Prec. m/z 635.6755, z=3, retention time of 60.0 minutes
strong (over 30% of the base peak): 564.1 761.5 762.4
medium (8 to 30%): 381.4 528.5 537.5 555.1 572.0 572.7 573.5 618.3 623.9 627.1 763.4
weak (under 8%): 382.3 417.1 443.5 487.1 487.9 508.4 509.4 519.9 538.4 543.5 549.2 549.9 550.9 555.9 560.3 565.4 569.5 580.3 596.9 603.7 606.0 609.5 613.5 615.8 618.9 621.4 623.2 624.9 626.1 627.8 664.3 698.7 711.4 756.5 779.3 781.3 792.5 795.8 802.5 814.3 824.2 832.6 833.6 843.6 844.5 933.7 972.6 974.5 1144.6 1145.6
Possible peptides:
1. QLPASQFAETAPGVYVAR 90%
Modifications: none
Precursor error: +13.4 ppm
Explained intensity: 46%
Bonds covered: 5 of 17
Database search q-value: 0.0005
Residues whose order the peaks leave open: Q1-E9, G13-V14, Y15-R18
Identified fragments: y7++ (381.4), y4+ (508.4), b10-H2O++ (528.5), b10++ (537.5), b11-H2O++ (564.1), b11++ (572.7), y6+ (664.3), y7+ (761.5), b9+ (972.6), b11+ (1144.6)

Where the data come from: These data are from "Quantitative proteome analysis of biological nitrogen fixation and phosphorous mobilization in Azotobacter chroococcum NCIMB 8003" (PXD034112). Recorded for this sample: organism: Azotobacter chroococcum; strain: NCIMB 8003; material: cells. Digestion protease: trypsin. Instrument used: Orbitrap Fusion. Fragmentation used: CID. Fragment masses are of low resolution, good to about 0.5 m/z.